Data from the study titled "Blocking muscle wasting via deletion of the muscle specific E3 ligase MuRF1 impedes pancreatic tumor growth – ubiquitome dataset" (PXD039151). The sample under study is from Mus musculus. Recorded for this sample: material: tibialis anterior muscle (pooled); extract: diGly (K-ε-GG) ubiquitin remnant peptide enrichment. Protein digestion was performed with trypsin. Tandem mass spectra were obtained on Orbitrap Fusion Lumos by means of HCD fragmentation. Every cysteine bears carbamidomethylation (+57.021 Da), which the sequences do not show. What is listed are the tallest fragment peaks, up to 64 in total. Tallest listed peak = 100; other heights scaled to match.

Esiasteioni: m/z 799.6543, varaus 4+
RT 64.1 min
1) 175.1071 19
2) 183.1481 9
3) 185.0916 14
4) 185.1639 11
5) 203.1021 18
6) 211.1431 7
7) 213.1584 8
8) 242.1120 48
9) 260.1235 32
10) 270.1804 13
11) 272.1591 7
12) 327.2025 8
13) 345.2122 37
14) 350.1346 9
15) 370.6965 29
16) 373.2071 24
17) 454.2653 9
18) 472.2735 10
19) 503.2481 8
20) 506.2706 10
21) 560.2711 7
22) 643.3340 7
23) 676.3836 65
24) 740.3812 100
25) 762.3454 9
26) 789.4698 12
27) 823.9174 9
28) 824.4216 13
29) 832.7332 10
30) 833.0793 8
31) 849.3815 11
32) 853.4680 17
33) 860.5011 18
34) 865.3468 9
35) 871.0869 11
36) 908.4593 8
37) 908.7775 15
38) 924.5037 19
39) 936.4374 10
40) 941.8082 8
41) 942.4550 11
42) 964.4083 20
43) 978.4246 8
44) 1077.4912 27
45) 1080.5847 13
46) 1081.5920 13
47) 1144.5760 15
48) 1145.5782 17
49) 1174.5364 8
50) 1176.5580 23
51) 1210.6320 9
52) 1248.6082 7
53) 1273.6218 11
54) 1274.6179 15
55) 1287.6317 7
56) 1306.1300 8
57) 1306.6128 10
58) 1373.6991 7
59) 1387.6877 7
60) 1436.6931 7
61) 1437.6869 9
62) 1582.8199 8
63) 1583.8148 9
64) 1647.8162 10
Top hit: TTGIVLDSGDGVTHN(-nh3)VPIYEGYALPHAIM(ox)R
Conf.: 35%
Competing matches: none of these (prob. 65%)
Neutral mass: 3194.588 Da
What each peak is: 175.1071 a2, 183.1481 int PI-CO, 185.0916 b2-H2O, 185.1639 int IV-CO, 203.1021 b2, 211.1431 int PI, 213.1584 int IV, 242.1120 b3-H2O, 260.1235 b3, 270.1804 int GIV, 272.1591 int TGI, 345.2122 a4, 350.1346 int YEG, 370.6965 y6++, 373.2071 b4, 454.2653 b5-H2O, 472.2735 b5, 503.2481 int PIYE, 506.2706 y4, 560.2711 int PIYEG, 643.3340 y5, 676.3836 y6-CH4SO, 740.3812 y6, 789.4698 y7-CH4SO, 823.9174 b17++, 824.4216 b17++ M+1, 832.7332 y23+++, 853.4680 y7, 871.0869 y24+++, 908.7775 y25+++, 924.5037 y8, 941.8082 y26+++, 1080.5847 y10-CH4SO, 1081.5920 y10-CH4SO M+1, 1144.5760 y10, 1145.5782 y10 M+1, 1176.5580 y21++, 1248.6082 y23++, 1273.6218 y11, 1274.6179 y11 M+1, 1306.1300 y24++, 1436.6931 y12, 1437.6869 y12 M+1